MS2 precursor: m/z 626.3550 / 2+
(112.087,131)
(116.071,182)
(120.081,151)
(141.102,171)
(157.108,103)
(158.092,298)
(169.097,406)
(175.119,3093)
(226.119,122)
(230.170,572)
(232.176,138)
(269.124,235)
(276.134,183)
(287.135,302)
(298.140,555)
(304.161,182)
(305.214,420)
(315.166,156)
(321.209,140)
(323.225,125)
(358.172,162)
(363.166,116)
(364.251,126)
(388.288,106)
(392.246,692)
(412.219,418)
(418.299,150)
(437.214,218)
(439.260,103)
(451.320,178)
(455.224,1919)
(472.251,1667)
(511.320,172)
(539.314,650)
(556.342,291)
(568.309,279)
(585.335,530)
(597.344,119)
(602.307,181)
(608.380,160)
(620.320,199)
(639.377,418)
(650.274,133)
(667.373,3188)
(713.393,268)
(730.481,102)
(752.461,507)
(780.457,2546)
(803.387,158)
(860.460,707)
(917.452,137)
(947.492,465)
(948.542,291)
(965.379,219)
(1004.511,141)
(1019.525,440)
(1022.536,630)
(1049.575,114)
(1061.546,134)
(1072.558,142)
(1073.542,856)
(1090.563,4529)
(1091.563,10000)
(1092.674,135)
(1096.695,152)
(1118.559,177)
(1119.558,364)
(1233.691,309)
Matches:
* [TMTpro]-SFQLPAER	99%
Molecular formula: C50[13C]7H91N13[15N]2O16; Share of listed intensity explained: 46%; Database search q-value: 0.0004; Source protein: Nidogen-1 (Nid1, P10493); Residues: 350-357
Fragment annotation: 112.087 [immonium R-NH3], 120.081 [immonium F], 141.102 [internal PA-CO], 157.108 [y_1-H2O], 158.092 [y_1-NH3], 169.097 [internal PA], 175.119 [y_1], 276.134 [internal FQ], 287.135 [y_2-NH3], 298.140 [internal PAE], 304.161 [y_2], 305.214 [intact tag], 358.172 [y_3-NH3], 364.251 [a_1], 392.246 [b_1], 455.224 [y_4-NH3], 472.251 [y_4], 511.320 [a_2], 539.314 [b_2], 568.309 [y_5-NH3], 585.335 [y_5], 639.377 [a_3], 667.373 [b_3], 713.393 [y_6], 752.461 [a_4], 780.457 [b_4], 860.460 [y_7], 948.542 [b_6]

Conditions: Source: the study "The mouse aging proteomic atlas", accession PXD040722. Organism: Mus musculus. Experimental condition: strain: C57BL/6J; genotype: wild type; mixed in run: ages 6, 15, 24 and 30 months. Protease for the digest: trypsin. The experiment used Orbitrap Fusion Lumos as its mass spectrometer.